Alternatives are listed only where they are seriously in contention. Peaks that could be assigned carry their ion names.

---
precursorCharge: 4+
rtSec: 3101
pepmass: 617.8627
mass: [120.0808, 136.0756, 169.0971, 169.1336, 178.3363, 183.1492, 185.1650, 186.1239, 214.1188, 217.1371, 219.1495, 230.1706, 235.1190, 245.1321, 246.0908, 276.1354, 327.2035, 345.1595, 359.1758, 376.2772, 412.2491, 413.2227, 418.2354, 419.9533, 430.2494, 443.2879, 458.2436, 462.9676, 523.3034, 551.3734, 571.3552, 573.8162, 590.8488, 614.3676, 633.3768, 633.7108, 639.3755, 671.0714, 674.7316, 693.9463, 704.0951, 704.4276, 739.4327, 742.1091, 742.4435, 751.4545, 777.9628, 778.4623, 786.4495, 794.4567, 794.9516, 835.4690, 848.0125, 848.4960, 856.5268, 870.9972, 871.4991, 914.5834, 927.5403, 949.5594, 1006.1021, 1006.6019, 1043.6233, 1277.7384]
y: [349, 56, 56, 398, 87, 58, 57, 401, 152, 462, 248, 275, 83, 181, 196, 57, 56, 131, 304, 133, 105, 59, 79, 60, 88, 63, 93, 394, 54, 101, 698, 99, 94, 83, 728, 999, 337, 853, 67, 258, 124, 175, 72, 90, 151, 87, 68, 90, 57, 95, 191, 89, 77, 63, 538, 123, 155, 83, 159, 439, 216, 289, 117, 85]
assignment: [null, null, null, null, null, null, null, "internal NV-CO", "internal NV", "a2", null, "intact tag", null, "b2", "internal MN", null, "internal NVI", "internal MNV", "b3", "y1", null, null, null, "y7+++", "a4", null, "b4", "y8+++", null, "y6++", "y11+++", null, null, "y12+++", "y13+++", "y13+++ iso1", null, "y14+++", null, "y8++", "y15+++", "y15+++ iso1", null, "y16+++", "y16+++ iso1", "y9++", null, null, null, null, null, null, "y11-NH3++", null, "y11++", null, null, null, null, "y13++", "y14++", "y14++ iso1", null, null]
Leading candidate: IMNVIGEPIDERGPIK[+229.1629]TK[+229.1629] (99%)
Elemental formula: C104[13C]8H192N26[15N]2O31S; Precursor error: -0.9 ppm; Explained intensity: 70%; Cleavages seen: 11 of 17; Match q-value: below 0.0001; Protein match: ATP synthase F(1) complex subunit beta, mitochondrial (ATP5F1B, P06576); Position in protein: 144-161; Observed mass: 2467.422 Da; Order not shown by the fragments: I1-M2, P8-I9, G13-T17

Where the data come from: The sample was obtained from Homo sapiens. The sample: material: cultured cells. Protein digestion was performed with trypsin. The spectra come from Orbitrap Fusion Lumos, and fragmentation was by HCD.